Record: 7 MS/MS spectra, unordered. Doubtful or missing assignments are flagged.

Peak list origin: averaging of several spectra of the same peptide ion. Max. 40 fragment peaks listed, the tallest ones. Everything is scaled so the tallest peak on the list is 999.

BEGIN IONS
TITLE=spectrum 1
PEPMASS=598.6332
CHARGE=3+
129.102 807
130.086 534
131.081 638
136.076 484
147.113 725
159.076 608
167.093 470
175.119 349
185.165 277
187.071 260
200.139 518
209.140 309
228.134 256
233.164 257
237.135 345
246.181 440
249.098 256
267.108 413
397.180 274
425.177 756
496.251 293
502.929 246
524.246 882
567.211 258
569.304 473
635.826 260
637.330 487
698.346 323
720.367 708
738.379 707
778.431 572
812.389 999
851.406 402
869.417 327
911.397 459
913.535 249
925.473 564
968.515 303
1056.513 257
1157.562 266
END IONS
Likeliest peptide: SAEHVLTMLNEH(+57.02)EVK
Probability correct: 0.80
Lower-ranked matches: SAEHVLTMLNEHE(+57.02)VK (0.15)
Too few site-determining ions to place the modification firmly.
Labelled peaks (best match):
812.389 → y6
524.246 → b5
129.102 → y1-H2O
425.177 → b4
147.113 → y1
720.367 → b7-H2O
738.379 → b7
131.081 → a2
159.076 → b2
925.473 → y7
130.086 → y1-NH3
200.139 → internal LN-CO
637.330 → b6
569.304 → y4
246.181 → y2
267.108 → internal EH
851.406 → b8-H2O
237.135 → internal HV
869.417 → b8
698.346 → y5
209.140 → internal HV-CO
496.251 → a5
397.180 → a4
1157.562 → y9
635.826 → y10 2+
567.211 → internal NEH(+57.02)E
1056.513 → y8
228.134 → internal LN
249.098 → internal EH-H2O
502.929 → y12 3+

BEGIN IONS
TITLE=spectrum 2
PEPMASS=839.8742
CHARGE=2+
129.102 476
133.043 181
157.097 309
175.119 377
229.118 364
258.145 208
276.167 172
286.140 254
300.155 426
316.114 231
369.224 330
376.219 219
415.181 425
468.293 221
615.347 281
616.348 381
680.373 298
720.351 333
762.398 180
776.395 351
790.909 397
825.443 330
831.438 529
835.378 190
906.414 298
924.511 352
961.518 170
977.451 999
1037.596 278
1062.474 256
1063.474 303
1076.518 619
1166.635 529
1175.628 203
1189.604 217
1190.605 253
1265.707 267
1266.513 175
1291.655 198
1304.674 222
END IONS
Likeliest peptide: LDALNADEQAAMC(+57.02)EK
Probability correct: 0.60
Lower-ranked matches: something unlisted (0.40)
Labelled peaks:
129.102 → y1-H2O
300.155 → b3
229.118 → b2
258.145 → y2-H2O
133.043 → imm C(cam)
1266.513 → y11

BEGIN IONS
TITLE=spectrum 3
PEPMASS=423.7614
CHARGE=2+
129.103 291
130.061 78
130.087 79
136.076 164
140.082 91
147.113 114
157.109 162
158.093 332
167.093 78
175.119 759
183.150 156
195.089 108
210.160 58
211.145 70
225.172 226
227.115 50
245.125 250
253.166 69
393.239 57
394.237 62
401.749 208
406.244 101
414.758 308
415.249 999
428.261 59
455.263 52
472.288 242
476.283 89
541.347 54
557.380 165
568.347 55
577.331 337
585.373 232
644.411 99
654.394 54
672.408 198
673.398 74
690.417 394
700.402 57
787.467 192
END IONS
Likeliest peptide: RLTTISR
Probability correct: 0.99
Calculated monoisotopic mass: 845.5083 Da
Labelled peaks:
415.249 → precursor-NH3 2+
175.119 → y1
690.417 → y6
577.331 → y5
158.093 → y1-NH3
414.758 → precursor-H2O 2+
245.125 → y2-NH3
472.288 → b4
585.373 → b5
672.408 → b6
557.380 → a5
157.109 → y1-H2O
644.411 → a6
476.283 → y4
253.166 → b2-NH3
568.347 → b5-NH3
654.394 → b6-H2O
455.263 → b4-NH3

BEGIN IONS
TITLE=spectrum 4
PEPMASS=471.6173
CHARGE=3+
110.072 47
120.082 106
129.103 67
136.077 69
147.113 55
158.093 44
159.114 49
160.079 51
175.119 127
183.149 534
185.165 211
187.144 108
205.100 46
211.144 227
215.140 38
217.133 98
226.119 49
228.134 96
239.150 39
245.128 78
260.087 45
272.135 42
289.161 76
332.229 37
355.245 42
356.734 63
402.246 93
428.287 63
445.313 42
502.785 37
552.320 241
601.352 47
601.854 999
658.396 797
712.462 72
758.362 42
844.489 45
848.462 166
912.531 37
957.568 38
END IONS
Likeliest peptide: PLVVRPSYVLGGR
Probability correct: 0.99
Calculated monoisotopic mass: 1411.8300 Da
Labelled peaks:
601.854 → y11 2+
658.396 → y12 2+
183.149 → a2
552.320 → y10 2+
211.144 → b2
848.462 → y8
175.119 → y1
228.134 → internal LGG
402.246 → y4
289.161 → y3
136.077 → imm Y
158.093 → y1-NH3
355.245 → internal VVR
272.135 → y3-NH3
502.785 → y9 2+
912.531 → b8

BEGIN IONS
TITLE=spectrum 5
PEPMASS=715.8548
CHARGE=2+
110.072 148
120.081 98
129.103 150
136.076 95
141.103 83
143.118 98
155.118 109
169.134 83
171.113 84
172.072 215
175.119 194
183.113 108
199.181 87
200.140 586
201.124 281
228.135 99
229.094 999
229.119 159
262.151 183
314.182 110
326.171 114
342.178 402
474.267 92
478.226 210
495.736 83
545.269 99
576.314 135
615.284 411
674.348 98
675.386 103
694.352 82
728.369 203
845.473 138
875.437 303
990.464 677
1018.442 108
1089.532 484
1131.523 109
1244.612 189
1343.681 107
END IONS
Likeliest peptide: (+43.01)-GAGLVDFIHSESR
Probability correct: 0.99
Calculated monoisotopic mass: 1429.6950 Da
Labelled peaks:
229.094 → b3
990.464 → y8
1089.532 → y9
615.284 → y5
342.178 → b4
875.437 → y7
172.072 → b2
478.226 → y4
728.369 → y6
175.119 → y1
262.151 → y2
110.072 → imm H
314.182 → a4
545.269 → y9 2+
120.081 → imm F
143.118 → internal GL-CO
171.113 → internal GL
495.736 → y8 2+

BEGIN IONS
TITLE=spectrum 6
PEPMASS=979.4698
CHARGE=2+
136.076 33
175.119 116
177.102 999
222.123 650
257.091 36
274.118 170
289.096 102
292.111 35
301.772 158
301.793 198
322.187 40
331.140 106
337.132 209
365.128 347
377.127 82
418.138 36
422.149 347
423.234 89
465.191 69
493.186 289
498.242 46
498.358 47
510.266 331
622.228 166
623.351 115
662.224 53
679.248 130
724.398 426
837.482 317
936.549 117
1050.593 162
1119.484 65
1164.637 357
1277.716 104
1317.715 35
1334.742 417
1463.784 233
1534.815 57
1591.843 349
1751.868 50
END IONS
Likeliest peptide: (+58.01)-FC(+58.01)GAEGLNNVITLSTFR
Probability correct: 0.99
Calculated monoisotopic mass: 1956.9251 Da
Labelled peaks:
724.398 → y6
1334.742 → y12
1164.637 → y10
1591.843 → y15
510.266 → y4
837.482 → y7
1463.784 → y13
1050.593 → y9
936.549 → y8
175.119 → y1
623.351 → y5
1277.716 → y11
423.234 → y3
1534.815 → y14
322.187 → y2
1317.715 → y12-NH3

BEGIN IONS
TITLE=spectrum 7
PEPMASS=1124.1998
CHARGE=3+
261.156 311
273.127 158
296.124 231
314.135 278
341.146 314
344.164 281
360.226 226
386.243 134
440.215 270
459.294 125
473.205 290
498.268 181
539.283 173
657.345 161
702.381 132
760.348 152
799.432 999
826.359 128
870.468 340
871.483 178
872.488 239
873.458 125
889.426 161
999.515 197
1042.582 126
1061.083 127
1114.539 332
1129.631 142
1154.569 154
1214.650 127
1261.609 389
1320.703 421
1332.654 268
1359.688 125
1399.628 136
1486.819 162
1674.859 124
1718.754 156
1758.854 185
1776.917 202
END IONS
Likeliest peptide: SALEDYFTQSEQ(+0.98)VLPSELAFDEAPQDVVNK
Probability correct: 0.50
Lower-ranked matches: SALEDYFTQ(+0.98)SEQVLPSELAFDEAPQDVVNK (0.40)
Too few site-determining ions to place the modification firmly.
Labelled peaks (best match):
799.432 → y7
1261.609 → y11
870.468 → y8
1114.539 → y10
341.146 → internal PQD
261.156 → y2
314.135 → internal PSE
440.215 → internal PQDV
1332.654 → y12
296.124 → internal PSE-H2O
360.226 → y3
999.515 → y9
1758.854 → y16
871.483 → y8 isotope
539.283 → internal PQDVV
702.381 → y6
826.359 → b7
459.294 → y4

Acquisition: The sample under study is from Escherichia coli. Which fragmentation method? HCD.